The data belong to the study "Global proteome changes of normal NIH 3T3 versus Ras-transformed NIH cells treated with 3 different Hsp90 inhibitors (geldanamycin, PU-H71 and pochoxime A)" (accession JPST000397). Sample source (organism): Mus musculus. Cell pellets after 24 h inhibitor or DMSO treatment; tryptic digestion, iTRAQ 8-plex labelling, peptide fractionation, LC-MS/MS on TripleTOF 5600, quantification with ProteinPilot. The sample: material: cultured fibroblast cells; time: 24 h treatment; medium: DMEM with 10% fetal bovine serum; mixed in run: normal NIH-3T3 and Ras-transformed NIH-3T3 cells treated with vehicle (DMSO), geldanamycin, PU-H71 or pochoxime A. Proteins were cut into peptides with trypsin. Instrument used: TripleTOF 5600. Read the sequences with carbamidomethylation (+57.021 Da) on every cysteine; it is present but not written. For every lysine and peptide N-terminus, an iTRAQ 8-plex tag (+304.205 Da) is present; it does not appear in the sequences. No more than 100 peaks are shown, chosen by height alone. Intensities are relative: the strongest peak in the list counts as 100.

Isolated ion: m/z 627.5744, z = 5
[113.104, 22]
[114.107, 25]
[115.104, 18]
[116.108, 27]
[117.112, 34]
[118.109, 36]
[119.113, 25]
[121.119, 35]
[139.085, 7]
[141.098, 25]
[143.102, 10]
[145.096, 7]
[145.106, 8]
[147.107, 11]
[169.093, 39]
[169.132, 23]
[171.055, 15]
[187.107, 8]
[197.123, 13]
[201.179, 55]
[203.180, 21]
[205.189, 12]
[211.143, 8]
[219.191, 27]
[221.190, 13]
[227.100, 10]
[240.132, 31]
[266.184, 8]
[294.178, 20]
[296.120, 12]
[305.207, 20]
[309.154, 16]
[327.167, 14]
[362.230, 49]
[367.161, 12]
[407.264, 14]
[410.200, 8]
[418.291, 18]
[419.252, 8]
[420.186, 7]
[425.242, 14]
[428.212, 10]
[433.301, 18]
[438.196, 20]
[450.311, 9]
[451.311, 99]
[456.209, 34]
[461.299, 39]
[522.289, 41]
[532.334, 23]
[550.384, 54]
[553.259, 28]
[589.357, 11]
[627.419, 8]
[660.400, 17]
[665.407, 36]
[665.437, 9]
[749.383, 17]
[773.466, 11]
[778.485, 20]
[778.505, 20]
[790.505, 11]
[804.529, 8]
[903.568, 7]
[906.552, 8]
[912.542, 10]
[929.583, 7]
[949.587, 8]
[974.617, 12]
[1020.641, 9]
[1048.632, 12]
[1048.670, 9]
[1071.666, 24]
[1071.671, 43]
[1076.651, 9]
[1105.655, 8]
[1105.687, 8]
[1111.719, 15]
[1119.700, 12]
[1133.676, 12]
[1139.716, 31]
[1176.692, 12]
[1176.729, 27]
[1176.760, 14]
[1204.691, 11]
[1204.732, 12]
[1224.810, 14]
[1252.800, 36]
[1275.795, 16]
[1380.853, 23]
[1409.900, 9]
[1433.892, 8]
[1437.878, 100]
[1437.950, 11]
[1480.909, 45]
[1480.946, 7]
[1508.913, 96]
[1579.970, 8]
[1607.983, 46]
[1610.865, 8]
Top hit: GVAGALRPLLQGAVPAASEPPVLDVK
Confidence: secure, 99%
Chemical formula: C128[13C]14H241N37[15N]2O39; Cleavages seen: 19 of 25; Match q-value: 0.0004; Protein: Cytochrome b-c1 complex subunit Rieske, mitochondrial (Uqcrfs1, Q9CR68); Observed mass: 3132.836 Da; Order not shown by the fragments: P8-L9, P15-E19, P21-V22
Identified fragments: 113.10 tag reporter, 114.11 tag reporter, 115.10 tag reporter, 116.11 tag reporter, 117.11 tag reporter, 118.11 tag reporter, 119.11 tag reporter, 121.12 tag reporter, 211.14 internal PL, 227.10 internal EP, 240.13 internal PAA, 294.18 internal PPV, 327.17 internal PAAS, 362.23 b1, 407.26 internal PPVL, 433.30 a2, 451.31 y1, 456.21 internal PAASE, 461.30 b2, 522.29 internal PPVLD, 532.33 b3, 550.38 y2, 553.26 internal PAASEP, 589.36 b4, 660.40 b5, 665.41 y3, 773.47 b6, 778.51 y4, 912.54 b7-NH3, 929.58 b7, 974.62 y6, 1071.67 y7, 1111.72 a9, 1139.72 b9, 1224.81 a10, 1252.80 b10, 1380.85 b11, 1437.88 b12, 1508.91 b13, 1607.98 b14